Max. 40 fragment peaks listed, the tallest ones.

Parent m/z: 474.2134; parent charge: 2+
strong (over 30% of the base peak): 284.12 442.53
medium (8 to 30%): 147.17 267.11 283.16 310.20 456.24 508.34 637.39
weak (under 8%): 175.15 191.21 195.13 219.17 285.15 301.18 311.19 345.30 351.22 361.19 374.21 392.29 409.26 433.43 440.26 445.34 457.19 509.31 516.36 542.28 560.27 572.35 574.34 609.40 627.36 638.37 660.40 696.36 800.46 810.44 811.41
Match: M[Oxidation]YEVVYQ (99%)
Modified residues: oxidation on M1
Formula: C43H62N8O14S
Cleavages seen: 6 of 6
Measured neutral mass: 946.412 Da
Termini: one end was not made by the enzyme
Stretches of unproven order: none
Peak identities:
y1+	147.17
a2+	283.16
y2+	310.20
b2+	311.19
y3-NH3+	392.29
y3+	409.26
b3+	440.26
y4+	508.34
y4+ isotope	509.31
y5+	637.39
b5+	638.37
y6+	800.46

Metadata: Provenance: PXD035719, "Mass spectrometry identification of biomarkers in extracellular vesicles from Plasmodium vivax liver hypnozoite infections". Proteins were digested with trypsin. The mass spectrometer used was Orbitrap Fusion Lumos, with HCD as the fragmentation method. The fragment scans are low resolution (about ±0.5 m/z).